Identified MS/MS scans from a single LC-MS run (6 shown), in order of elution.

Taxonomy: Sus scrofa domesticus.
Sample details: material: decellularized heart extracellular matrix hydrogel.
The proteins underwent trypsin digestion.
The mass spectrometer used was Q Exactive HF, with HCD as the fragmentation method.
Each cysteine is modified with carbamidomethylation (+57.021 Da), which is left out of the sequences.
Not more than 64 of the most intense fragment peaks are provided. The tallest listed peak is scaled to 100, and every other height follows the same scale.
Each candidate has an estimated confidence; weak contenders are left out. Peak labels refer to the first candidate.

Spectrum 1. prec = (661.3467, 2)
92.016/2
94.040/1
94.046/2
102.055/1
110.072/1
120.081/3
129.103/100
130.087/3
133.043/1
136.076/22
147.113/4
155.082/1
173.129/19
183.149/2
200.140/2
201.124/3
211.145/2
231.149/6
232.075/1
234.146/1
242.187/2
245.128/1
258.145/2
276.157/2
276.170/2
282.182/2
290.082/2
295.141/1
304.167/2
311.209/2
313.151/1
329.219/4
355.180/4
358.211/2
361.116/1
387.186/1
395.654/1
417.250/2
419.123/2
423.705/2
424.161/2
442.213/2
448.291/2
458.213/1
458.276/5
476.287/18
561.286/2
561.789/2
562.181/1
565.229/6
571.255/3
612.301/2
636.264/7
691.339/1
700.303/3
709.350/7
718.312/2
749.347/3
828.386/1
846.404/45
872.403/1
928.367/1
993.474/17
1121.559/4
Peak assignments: 147.113 y1; 276.157 y2; 565.229 y4; 636.264 y5; 749.347 y6; 846.404 y7; 423.705 y7^2; 993.474 y8; 1121.559 y9; 561.286 y9^2; 201.124 b2; 329.219 b3; 476.287 b4; 129.103 y1-18; 130.087 y1-17; 258.145 y2-18; 387.186 y3-18; 828.386 y7-18; 311.209 b3-18; 458.276 b4-18; 173.129 a2; 448.291 a4; 183.149 PL-28 internal; 211.145 PL internal; 232.075 AC internal; 242.187 LK internal; 245.128 FP internal; 276.170 KF internal; 282.182 PLA internal; 290.082 CE internal; 358.211 FPL internal; 361.116 ACE internal; 419.123 CEE internal; 442.213 PLAC internal; 571.255 PLACE internal; 102.055 immonium E; 120.081 immonium F; 133.043 immonium C(cam); 561.789 y9^2+i
Proposed peptide: SLKFPLACEEK (0.99)
Intensity explained: 80%

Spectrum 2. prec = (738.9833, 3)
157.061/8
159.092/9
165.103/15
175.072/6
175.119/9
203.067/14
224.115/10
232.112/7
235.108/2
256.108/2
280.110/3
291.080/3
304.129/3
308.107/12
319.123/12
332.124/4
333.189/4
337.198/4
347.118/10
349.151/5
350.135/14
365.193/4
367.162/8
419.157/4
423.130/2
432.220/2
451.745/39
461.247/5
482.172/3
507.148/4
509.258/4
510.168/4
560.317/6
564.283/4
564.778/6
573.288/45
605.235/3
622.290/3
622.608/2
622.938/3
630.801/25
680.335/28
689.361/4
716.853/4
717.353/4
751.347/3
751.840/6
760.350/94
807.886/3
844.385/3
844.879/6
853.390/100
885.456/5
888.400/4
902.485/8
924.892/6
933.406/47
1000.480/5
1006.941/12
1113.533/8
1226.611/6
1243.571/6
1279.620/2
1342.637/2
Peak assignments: 175.119 y1; 333.189 y3; 461.247 y4; 560.317 y5; 689.361 y6; 902.485 y8; 451.745 y8^2; 509.258 y9^2; 573.288 y10^2; 630.801 y11^2; 680.335 y12^2; 760.350 y13^2; 853.390 y14^2; 933.406 y15^2; 622.608 y15^3; 1006.941 y16^2; 203.067 b2; 350.135 b3; 510.168 b4; 885.456 y8-17; 1000.480 y9-17; 564.283 y10-18^2; 564.778 y10-17^2; 1243.571 y11-17; 622.290 y11-17^2; 1342.637 y12-17; 751.347 y13-18^2; 751.840 y13-17^2; 844.385 y14-18^2; 844.879 y14-17^2; 924.892 y15-17^2; 332.124 b3-18; 175.072 a2; 482.172 a4; 280.110 FC-28 internal; 308.107 FC internal; 319.123 CW-28 internal; 347.118 CW internal; 507.148 CWC internal; 159.092 immonium W; 622.938 y15^3+i
Proposed peptide: SDFCWCVDQDGREVQGTR (0.99)
Intensity explained: 84%

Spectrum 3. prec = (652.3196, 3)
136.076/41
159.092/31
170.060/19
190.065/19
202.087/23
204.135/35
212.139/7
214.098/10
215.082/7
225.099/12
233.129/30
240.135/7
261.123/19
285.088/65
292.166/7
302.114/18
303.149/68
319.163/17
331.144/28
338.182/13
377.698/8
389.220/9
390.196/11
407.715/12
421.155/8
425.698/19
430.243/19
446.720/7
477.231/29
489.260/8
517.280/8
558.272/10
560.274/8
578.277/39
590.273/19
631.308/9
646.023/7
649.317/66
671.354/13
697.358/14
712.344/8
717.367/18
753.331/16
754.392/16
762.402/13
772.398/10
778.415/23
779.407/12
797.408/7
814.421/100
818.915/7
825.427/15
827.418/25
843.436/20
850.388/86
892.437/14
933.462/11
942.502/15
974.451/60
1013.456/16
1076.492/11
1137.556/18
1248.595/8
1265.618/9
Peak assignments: 204.135 y2; 319.163 y3; 390.196 y4; 477.231 y5; 578.277 y6; 649.317 y7; 762.402 y8; 933.462 y10; 1137.556 y12; 1265.618 y13; 697.358 y14^2; 827.418 y16^2; 302.114 b2; 560.274 y6-18; 631.308 y7-18; 1248.595 y13-17; 389.220 PYK internal; 517.280 PYKQ internal; 136.076 immonium Y; 159.092 immonium W
Proposed peptide: WDPYKQGFGNIATSADGK (0.99)
Intensity explained: 31%

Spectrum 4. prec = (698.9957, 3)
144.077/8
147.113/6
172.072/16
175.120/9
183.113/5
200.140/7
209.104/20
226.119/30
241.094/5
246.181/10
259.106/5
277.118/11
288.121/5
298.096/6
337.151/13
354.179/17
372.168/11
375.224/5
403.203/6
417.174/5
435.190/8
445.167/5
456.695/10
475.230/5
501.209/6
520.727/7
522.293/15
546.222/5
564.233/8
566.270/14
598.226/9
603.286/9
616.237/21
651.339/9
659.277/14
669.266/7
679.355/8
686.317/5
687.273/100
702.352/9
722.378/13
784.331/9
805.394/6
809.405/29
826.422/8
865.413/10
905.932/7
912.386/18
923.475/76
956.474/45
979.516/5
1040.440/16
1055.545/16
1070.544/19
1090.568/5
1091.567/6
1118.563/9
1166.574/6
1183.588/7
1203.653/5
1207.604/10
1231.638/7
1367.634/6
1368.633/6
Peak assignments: 147.113 y1; 246.181 y2; 375.224 y3; 522.293 y4; 651.339 y5; 722.378 y6; 809.405 y7; 956.474 y8; 1055.545 y9; 209.104 b2; 372.168 b3; 501.209 b4; 616.237 b5; 687.273 b6; 784.331 b7; 912.386 b8; 456.695 b8^2; 1040.440 b9; 520.727 b9^2; 1166.574 y10-17; 598.226 b5-18; 669.266 b6-18; 659.277 a6; 226.119 PQ internal; 259.106 EF-18 internal; 277.118 EF internal; 288.121 SAE internal; 354.179 PQQ internal; 435.190 FSAE internal
Proposed peptide: AHYEDAPQQVFSAEFEVK (0.99)
Intensity explained: 58%

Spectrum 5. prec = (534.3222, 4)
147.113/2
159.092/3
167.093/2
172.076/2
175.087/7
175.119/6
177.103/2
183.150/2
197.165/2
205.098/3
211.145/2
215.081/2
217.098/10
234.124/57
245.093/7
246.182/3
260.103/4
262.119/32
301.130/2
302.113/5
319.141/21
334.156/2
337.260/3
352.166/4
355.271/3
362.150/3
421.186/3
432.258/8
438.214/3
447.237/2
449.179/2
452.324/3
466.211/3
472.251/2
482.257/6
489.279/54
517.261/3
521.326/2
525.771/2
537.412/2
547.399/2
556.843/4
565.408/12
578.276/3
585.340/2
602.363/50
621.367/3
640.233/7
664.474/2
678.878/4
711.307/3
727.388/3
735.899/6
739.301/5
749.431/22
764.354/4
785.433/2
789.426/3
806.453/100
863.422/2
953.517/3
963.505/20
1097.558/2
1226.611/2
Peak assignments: 147.113 y1; 246.182 y2; 521.326 y9^2; 556.843 y10^2; 621.367 y11^2; 678.878 y12^2; 735.899 y13^2; 785.433 y14^2; 355.271 b3; 452.324 b4; 565.408 b5; 664.474 b6; 727.388 y13-17^2; 337.260 b3-18; 547.399 b5-18; 537.412 a5
Proposed peptide: KLLPLVNDEALIRDVAQVK (0.90)
Intensity explained: 10%
Likely interfering peptide: NFGFLGGSLR/2 at m/z 534.29, with 175.119 y1; 262.119 b2; 319.141 b3; 432.258 y4; 466.211 b4; 489.279 y5; 602.363 y6; 749.431 y7; 806.453 y8; 953.517 y9

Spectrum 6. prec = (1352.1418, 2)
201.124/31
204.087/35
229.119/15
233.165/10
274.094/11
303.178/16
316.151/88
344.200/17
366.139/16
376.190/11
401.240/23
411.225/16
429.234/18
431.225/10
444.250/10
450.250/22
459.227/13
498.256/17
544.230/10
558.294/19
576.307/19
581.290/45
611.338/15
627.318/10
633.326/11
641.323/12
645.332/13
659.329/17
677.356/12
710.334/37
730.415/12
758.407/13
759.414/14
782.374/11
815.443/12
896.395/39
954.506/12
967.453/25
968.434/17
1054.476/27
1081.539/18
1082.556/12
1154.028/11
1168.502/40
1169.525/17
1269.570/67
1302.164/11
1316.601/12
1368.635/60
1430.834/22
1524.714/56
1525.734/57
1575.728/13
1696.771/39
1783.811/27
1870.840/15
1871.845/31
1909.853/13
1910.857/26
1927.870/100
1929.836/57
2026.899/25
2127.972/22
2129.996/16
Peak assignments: 303.178 y2; 450.250 y3; 581.290 y4; 710.334 y5; 896.395 y6; 967.453 y7; 1054.476 y8; 1168.502 y9; 1269.570 y10; 1368.635 y11; 1524.714 y13; 1696.771 y15; 1783.811 y16; 1870.840 y17; 1927.870 y18; 2026.899 y19; 2127.972 y20; 201.124 b2; 316.151 b3; 429.234 b4; 576.307 b5; 677.356 b6; 1909.853 y18-18; 1910.857 y18-17; 411.225 b4-18; 558.294 b5-18; 659.329 b6-18; 758.407 b7-18; 815.443 b8-18; 401.240 a4; 229.119 LD internal; 376.190 DIF internal; 1871.845 y17+i
Proposed peptide: SLDIFTVGSSGDGVVTNSAWEMFQR (0.99)
Intensity explained: 66%